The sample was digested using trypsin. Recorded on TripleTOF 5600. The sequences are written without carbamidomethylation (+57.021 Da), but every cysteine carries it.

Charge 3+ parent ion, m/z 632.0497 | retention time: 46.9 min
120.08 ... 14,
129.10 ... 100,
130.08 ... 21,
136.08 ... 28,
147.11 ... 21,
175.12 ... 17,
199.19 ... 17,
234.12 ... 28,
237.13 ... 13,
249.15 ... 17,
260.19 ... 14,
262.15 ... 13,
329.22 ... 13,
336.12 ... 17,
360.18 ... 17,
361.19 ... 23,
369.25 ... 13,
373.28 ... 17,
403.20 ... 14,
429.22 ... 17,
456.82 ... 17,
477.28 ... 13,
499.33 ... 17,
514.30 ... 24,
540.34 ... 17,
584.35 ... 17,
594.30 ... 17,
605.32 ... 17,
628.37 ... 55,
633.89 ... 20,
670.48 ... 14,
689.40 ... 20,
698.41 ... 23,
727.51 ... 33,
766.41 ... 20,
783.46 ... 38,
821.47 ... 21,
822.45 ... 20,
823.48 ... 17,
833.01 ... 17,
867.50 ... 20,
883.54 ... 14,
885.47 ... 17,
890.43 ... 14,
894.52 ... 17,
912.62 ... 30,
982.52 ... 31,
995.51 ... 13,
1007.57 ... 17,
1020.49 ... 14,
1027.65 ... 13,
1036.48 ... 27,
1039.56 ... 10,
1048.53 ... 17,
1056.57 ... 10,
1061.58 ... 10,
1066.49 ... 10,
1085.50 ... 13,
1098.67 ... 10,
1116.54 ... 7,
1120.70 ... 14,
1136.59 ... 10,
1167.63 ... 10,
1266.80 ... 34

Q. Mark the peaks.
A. 147.11 = y1, 260.19 = y2, 373.28 = y3, 670.48 = y6, 727.51 = y7, 912.62 = y9, 456.82 = y9++, 1027.65 = y10, 1098.67 = y11, 1266.80 = y13, 633.89 = y13++, 698.41 = y14++, 783.46 = y16++, 833.01 = y17++, 329.22 = b3, 499.33 = b5, 628.37 = b6, 867.50 = b9, 982.52 = b10, 1039.56 = b11, 1167.63 = b12, 129.10 = y1-H2O, 130.08 = y1-NH3, 689.40 = y14-H2O++

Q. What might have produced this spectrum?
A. KTVGIEPAADGKGVVVILK
Reliability: very high

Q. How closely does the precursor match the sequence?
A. That is an error of -1.4 ppm, since the calculated m/z is 632.0506.

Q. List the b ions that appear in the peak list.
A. b3, b5, b6, b9, b10, b11 and b12.

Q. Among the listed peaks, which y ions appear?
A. y1, y2, y3, y6, y7, y9, y10, y11, y13, y14, y16 and y17.

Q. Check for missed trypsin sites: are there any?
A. 2 altogether: after K1 and K12.